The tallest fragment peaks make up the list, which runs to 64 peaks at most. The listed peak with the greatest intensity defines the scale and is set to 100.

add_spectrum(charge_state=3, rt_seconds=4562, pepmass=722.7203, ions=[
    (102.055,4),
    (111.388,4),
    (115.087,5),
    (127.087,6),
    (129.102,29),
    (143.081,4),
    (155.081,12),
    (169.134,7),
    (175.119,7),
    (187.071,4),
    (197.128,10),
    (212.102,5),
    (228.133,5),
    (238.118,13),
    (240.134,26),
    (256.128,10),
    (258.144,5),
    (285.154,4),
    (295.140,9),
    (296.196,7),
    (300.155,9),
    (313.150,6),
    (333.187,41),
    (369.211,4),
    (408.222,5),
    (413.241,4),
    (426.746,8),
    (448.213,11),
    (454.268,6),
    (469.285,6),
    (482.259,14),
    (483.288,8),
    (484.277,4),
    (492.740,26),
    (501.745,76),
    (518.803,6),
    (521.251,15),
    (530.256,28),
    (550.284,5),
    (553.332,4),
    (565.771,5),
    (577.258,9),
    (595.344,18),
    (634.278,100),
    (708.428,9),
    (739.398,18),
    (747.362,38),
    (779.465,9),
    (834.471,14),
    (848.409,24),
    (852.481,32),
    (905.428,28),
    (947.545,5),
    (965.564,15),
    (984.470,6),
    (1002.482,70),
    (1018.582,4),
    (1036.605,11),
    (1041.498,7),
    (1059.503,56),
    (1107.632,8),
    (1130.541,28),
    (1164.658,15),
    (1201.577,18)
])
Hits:
1. EKPVVGEIIAAGPGTIGEDGTR (99%)
Intensity explained: 91%; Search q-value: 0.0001; Source protein: 20 kDa chaperonin, chloroplastic (AXG93_1040s1240, A0A176VF36); Species: Marchantia polymorpha; Neutral mass: 2165.139 Da; Stretches of unproven order: E1-K2, P3-V4, G6-E7, G20-T21
Annotation:
102.055 a1
115.087 int(AA-CO)
127.087 int(GP-CO)
143.081 int(AA)
155.081 int(GP)
169.134 int(PV-CO)
175.119 y1
187.071 int(GE)
197.128 int(PV)
212.102 int(GPG)
238.118 int(PGT-H2O)
240.134 b2-H2O
256.128 int(PGT)
258.144 b2
296.196 int(PVV)
300.155 int(GEI)
313.150 int(GPGT)
333.187 y3
369.211 int(PGTI)
413.241 int(GEII)
426.746 b8^2+
448.213 y4
454.268 b4
482.259 int(PVVGE)
483.288 b9^2+
492.740 y10-H2O^2+
501.745 y10^2+
518.803 b10^2+
521.251 y11-H2O^2+
530.256 y11^2+
553.332 b5
565.771 y12^2+
577.258 y5
595.344 int(PVVGEI)
634.278 y6
739.398 b7
747.362 y7
834.471 b8-H2O
848.409 y8
852.481 b8
905.428 y9
947.545 b9-H2O
965.564 b9
984.470 y10-H2O
1002.482 y10
1018.582 b10-H2O
1036.605 b10
1041.498 y11-H2O
1059.503 y11
1107.632 b11
1130.541 y12
1164.658 b12
1201.577 y13

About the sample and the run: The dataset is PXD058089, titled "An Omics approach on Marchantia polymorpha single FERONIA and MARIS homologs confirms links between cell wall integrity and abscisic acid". Organism: Marchantia polymorpha. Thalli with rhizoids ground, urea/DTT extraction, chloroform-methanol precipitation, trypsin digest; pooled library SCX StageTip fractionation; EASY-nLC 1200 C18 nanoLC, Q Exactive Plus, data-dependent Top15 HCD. Sample details: run type: fraction series; material: thallus with rhizoids; pooled conditions: Tak-1, Tak-2, Mpfer-1, Mpmri-1; extract: strong cation exchange fractionation; fraction: SCX fraction 7. Proteins were subjected to digestion with trypsin. MS/MS on Q Exactive Plus, fragmentation by HCD.